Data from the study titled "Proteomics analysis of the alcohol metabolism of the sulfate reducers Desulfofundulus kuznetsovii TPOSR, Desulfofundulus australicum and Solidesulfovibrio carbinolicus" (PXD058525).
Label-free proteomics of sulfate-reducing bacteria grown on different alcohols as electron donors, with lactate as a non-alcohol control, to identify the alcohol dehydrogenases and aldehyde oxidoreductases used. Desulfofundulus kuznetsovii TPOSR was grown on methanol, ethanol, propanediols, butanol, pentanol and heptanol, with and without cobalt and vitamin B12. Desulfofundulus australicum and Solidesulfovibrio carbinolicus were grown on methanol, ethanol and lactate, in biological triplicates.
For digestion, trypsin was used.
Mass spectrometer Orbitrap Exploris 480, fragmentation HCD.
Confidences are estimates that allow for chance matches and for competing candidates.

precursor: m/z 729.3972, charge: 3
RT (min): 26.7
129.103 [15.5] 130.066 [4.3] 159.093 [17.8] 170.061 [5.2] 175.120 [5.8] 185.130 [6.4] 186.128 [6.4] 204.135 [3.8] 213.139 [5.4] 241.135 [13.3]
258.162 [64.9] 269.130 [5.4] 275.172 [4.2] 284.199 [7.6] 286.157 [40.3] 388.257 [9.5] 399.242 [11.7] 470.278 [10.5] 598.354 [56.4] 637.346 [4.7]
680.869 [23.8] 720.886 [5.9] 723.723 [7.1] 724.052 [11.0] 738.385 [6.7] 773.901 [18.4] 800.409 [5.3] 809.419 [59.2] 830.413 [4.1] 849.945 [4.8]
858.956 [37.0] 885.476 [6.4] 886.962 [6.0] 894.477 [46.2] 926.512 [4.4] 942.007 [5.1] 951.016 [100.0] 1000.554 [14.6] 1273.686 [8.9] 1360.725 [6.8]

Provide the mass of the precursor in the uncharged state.
2185.170 Da, the result of (m/z minus 1.00728) times 3.

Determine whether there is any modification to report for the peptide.
None to report.

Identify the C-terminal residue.
K, that is, lysine.

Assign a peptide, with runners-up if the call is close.
1) WVLAVAADSPYKRPEDLAGK: near certain, 99%

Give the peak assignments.
y18 2+ at 951.016, a2 at 258.162, y15 2+ at 809.419, y17 2+ at 894.477, b2 at 286.157, y16 2+ at 858.956, y12 2+ at 680.869, y14 2+ at 773.901, immonium W at 159.093, y1-H2O at 129.103, y19 2+ at 1000.554, b3 at 399.242, prec-NH3 3+ iso1 at 724.052, b4 at 470.278, y4 at 388.257, y11 at 1273.686, internal VLA at 284.199, prec-NH3 3+ at 723.723, y12 at 1360.725, y13 2+ at 738.385, y8 at 885.476, internal LA at 185.130, b13-NH3 2+ at 720.886, y15-H2O 2+ at 800.409, y18-H2O 2+ at 942.007, y16-H2O 2+ at 849.945, y11 2+ at 637.346, y3 at 275.172, y2 at 204.135

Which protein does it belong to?
ATP phosphoribosyltransferase (hisG, A0A4P6HH31, Solidesulfovibrio carbinolicus), residues 101 to 120.

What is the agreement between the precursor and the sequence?
Expected m/z 729.3917; deviation +7.6 ppm.

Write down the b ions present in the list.
b2, b3 and b4.

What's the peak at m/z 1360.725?
The ion y12 gives the peak at m/z 1360.725; it corresponds to the last 12 residues (SPYKRPEDLAGK), charge 1+.